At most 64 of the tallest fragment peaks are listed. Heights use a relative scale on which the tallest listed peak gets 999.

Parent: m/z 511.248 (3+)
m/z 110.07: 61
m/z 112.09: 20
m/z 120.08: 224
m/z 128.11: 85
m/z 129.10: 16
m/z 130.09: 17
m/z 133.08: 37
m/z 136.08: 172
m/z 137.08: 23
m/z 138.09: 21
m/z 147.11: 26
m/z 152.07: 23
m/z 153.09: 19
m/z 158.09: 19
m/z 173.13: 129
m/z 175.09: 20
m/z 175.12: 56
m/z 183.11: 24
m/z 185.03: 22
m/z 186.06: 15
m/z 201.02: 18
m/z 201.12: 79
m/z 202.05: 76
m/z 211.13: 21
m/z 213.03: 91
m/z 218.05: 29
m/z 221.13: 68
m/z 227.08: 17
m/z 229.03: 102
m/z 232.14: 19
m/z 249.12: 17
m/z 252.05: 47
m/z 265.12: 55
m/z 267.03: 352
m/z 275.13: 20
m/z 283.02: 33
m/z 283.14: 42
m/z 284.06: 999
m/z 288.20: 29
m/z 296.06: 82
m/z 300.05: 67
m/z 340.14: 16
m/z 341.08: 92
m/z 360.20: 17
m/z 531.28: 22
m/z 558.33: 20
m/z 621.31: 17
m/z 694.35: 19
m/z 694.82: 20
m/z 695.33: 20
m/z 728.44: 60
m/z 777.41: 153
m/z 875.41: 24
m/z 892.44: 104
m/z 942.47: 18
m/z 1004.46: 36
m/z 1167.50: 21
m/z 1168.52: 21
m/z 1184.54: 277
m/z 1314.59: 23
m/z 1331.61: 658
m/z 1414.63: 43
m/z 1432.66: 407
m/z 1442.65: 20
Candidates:
1) VTFYEDRNFQGR 99%
Elemental formula: C68H98N20O21
Intensity explained: 48%
Bond coverage: 9 of 11
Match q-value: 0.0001
Observed mass: 1530.722 Da
Order not fixed by the main ion series: Y4-E5, N8-F9
Identified fragments: imm R-17 = 112.09 | imm F = 120.08 | imm Y = 136.08 | imm Y M+1 = 137.08 | y1-17 = 158.09 | a2 = 173.13 | y1 = 175.12 | b2-18 = 183.11 | b2 = 201.12 | internal TF-28 = 221.13 | y2 = 232.14 | internal TF = 249.12 | y3 = 360.20 | y5 = 621.31 | y6 = 777.41 | y7-17 = 875.41 | y7 = 892.44 | y8-17 = 1004.46 | y9 = 1184.54 | y10-17 = 1314.59 | y10 = 1331.61 | y11 = 1432.66

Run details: The sample is from Danio rerio. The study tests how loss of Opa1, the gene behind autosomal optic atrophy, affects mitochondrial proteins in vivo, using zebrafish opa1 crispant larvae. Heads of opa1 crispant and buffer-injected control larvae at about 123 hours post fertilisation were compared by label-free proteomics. Recorded for this sample: material: larval heads. Enzyme: trypsin. Which instrument? Q Exactive. Multiply charged fragments may be listed at their singly charged m/z, since the data were charge-deconvoluted.